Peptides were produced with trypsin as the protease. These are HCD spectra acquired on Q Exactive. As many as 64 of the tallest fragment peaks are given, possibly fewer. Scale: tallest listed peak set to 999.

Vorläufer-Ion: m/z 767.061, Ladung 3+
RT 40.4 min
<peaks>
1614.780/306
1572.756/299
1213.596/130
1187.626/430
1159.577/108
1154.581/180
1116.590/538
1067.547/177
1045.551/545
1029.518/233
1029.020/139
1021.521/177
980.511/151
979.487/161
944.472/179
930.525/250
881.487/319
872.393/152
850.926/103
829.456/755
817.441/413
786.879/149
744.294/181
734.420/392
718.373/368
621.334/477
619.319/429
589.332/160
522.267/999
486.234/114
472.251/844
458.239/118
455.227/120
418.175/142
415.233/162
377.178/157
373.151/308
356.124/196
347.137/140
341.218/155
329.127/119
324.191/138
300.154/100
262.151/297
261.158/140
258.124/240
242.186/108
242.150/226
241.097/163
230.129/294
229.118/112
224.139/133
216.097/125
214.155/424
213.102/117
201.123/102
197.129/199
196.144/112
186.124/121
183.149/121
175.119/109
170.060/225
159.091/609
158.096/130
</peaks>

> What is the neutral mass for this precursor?
That works out to 2298.161 Da: (m/z − 1.00728) × 3.

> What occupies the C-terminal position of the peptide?
The residue is lysine (K).

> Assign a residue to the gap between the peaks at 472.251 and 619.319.
Taking the difference yields 147.068, in agreement with phenylalanine (F), residue mass 147.068.

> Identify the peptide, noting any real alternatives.
  WADIIKPGC(cam)VNTDPIFPNNK [fairly confident, 90%]

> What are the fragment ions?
{"y2": 261.158, "y4": 472.251, "y5": 619.319, "y7": 829.456, "y7(2+)": 415.233, "y10": 1159.577, "y14": 1572.756, "y14(2+)": 786.879, "y15(2+)": 850.926, "y18(2+)": 1021.521, "b2": 258.124, "b3": 373.151, "b4": 486.234, "b8": 881.487, "y4-NH3": 455.227, "a2": 230.129, "a4": 458.239, "ADI internal": 300.154, "imm W": 159.091}
Looks chimeric with: QLVASGKPESFSGEFLVPSYR/3 at m/z 766.73, with y1 175.119, b2 242.150, b3 341.218, y4 522.267, y5 621.334, y6 734.420, y9 1067.547, y10 1154.581, y14 1614.780